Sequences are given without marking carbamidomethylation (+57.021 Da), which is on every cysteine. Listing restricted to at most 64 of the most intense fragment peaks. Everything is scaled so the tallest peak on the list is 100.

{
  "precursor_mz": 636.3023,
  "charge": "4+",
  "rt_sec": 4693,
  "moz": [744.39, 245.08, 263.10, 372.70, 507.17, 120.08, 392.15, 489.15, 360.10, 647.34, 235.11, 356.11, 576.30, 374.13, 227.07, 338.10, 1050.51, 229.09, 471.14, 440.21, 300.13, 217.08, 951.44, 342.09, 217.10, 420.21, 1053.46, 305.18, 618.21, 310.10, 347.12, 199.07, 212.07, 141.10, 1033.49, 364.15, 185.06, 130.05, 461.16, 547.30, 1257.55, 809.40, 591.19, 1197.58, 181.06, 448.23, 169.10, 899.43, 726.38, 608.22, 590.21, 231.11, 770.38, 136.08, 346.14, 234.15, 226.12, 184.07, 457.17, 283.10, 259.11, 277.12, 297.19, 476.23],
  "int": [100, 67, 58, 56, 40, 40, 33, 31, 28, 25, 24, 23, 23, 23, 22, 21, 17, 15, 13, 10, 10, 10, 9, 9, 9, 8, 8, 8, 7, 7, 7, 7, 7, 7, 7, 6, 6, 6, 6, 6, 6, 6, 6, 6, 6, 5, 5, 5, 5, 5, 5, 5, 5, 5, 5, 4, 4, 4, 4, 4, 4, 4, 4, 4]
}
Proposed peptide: NNAGFPHNVVFDEDEIPAGVDASK
Estimated probability: 0.90
Precursor error: +1.1 ppm
Explained intensity: 52%
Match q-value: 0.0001
Order not shown by the fragments: G4-V9, D12-I16, G19-V20, S23-K24
Assigned peaks: y2 (234.15) | y3 (305.18) | y4 (420.21) | y6 (576.30) | y7 (647.34) | y8 (744.39) | y8^2+ (372.70) | b2 (229.09) | b3 (300.13) | b9 (951.44) | b9^2+ (476.23) | b10 (1050.51) | b11 (1197.58) | y8-H2O (726.38) | b2-NH3 (212.07) | b3-NH3 (283.10) | b10-NH3 (1033.49) | internal PAG (226.12) | internal DED-H2O (342.09) | internal DED (360.10) | internal FDE (392.15) | internal PAGVD (440.21) | internal PHNV (448.23) | internal FDED (507.17) | internal PHNVV (547.30) | F immonium (120.08)

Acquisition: The sample derives from Lathyrus oleraceus. Experimental condition: material: chloroplast membrane fraction; extract: sucrose gradient membrane fraction, in-gel tryptic digest. Enzymatic digestion was performed using trypsin. MS used: Orbitrap Eclipse.